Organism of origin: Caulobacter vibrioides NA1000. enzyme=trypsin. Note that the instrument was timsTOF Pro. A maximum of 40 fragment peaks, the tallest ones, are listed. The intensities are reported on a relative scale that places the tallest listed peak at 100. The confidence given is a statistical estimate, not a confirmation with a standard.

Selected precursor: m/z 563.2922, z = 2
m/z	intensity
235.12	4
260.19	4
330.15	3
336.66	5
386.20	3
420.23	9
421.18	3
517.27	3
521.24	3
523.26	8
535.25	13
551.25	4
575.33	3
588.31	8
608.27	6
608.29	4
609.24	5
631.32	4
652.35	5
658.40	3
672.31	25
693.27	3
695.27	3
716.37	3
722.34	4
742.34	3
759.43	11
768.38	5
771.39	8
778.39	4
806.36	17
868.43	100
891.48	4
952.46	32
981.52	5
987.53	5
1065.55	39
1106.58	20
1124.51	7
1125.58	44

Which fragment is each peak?
260.19 = y2 | 420.23 = y3 | 535.25 = y4 | 672.31 = y5 | 336.66 = y5++ | 771.39 = y6 | 386.20 = y6++ | 868.43 = y7 | 981.52 = y8 | 1125.58 = precursor | 609.24 = int PVHDC(cam)

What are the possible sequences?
{"SGLPVHDC(cam)LK": 0.99}

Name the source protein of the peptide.
TadB-related pilus assembly protein CpaG (cpaG, A0A0H3CC65), residues 167 to 176.

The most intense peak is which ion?
m/z 868.43 is labelled y7, which refers to the last 7 residues (PVHDCLK), charge 1+.

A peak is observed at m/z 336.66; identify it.
m/z 336.66 is identified as y5++, representing the last 5 residues (HDCLK), charge 2+.